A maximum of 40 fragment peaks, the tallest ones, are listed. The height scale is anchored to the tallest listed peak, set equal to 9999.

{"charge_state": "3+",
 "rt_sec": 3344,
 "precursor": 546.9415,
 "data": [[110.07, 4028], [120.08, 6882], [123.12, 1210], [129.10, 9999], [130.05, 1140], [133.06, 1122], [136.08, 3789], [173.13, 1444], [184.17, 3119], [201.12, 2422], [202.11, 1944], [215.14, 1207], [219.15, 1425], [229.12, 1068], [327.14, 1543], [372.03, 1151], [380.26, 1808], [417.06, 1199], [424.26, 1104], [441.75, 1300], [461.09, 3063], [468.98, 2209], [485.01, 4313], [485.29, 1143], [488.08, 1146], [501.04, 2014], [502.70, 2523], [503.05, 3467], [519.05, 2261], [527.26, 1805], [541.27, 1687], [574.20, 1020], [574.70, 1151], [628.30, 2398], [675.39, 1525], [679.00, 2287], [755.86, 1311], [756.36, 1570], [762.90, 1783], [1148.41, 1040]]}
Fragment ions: 133.06 y(1) +N; 327.14 y(3) +GH; 527.26 y(5) +SL; 628.30 y(6) +T; 755.86 y(13)++; 541.27 parent-NH3+++; 110.07 imm. H; 120.08 imm. F; 136.08 imm. Y; 756.36 y(13)++ iso1
First choice: KTDFYKDLTSLGHN
ID confidence: good
Modified residues: none; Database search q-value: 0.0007; Protein: Complement component C6 (C6, P13671); Location: 251-264; Organism: Homo sapiens; Observed mass: 1637.803 Da

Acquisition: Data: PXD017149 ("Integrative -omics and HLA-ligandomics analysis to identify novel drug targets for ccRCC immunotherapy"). Organism(s): Homo sapiens. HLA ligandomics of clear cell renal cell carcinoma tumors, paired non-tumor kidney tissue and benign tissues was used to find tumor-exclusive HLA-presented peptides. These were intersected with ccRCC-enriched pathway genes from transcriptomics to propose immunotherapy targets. Conditions of this sample: material: tumor tissue; clinical group: clear cell renal cell carcinoma; extract: HLA class II peptides (Tü39 and L243 immunoprecipitation). Digestion protocol: none (no protease). The instrument was LTQ Orbitrap, and the fragmentation method was HCD.